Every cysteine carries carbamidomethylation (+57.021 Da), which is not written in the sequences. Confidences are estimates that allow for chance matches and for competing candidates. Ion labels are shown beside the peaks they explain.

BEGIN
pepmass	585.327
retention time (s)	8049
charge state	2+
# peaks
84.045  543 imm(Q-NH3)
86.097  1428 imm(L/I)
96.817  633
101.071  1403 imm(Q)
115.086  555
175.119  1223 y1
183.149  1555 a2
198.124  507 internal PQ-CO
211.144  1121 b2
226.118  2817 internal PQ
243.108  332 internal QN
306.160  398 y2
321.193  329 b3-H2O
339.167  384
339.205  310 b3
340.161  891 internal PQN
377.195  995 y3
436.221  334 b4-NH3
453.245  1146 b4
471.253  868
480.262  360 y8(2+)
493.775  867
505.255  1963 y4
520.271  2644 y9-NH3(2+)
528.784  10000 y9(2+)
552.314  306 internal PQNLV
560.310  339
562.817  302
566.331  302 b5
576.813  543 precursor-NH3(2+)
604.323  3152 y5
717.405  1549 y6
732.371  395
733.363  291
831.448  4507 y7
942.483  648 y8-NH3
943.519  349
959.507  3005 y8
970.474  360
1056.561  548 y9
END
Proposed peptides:
1) LPQNLVQAMR | 0.99
Mods: none; Matched intensity: 89%; Measured neutral mass: 1168.639 Da; Residues the ladder does not order: none

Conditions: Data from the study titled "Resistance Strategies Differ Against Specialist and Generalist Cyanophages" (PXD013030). Enzymatic digestion was performed using trypsin. Which instrument and fragmentation? Q Exactive and HCD.